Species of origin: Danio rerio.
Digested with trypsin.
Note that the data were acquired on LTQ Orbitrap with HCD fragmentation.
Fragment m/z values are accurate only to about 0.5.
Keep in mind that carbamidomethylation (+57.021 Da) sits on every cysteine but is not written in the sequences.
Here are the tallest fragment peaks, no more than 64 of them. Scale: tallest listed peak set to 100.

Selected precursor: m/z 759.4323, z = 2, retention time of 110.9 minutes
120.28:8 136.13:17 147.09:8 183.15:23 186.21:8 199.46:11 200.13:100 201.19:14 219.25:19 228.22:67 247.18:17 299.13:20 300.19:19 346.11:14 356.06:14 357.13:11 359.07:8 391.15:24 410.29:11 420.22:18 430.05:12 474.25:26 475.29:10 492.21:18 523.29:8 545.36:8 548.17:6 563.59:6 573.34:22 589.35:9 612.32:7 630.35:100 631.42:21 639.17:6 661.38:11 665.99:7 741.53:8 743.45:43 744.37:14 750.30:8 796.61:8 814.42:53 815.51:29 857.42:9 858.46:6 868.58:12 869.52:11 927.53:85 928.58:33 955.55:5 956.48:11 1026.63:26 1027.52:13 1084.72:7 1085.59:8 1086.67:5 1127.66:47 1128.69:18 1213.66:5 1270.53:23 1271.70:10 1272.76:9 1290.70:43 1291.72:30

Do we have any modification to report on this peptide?
Negative.

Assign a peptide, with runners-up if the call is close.
NIYTVLALPIGSEK
Estimated confidence: very strong, 99%

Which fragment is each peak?
136.13: Imm-Y | 147.09: y1+ | 200.13: a2+ | 228.22: b2+ | 346.11: y3-NH3+ | 391.15: b3+ | 420.22: y4+ | 474.25: b4-H2O+ | 492.21: b4+ | 573.34: b5-H2O+ | 612.32: y6-H2O+ | 630.35: y6+ | 631.42: y6+ isotope | 743.45: y7+ | 744.37: y7+ isotope | 750.30: precursor-H2O++ | 796.61: y8-H2O+ | 814.42: y8+ | 815.51: y8+ isotope | 927.53: y9+ | 928.58: y9+ isotope | 1026.63: y10+ | 1027.52: y10+ isotope | 1127.66: y11+ | 1128.69: y11+ isotope | 1290.70: y12+ | 1291.72: y12+ isotope

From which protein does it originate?
Protein argonaute-1 (ago1, A0A8M2B4V2), residues 98 to 111.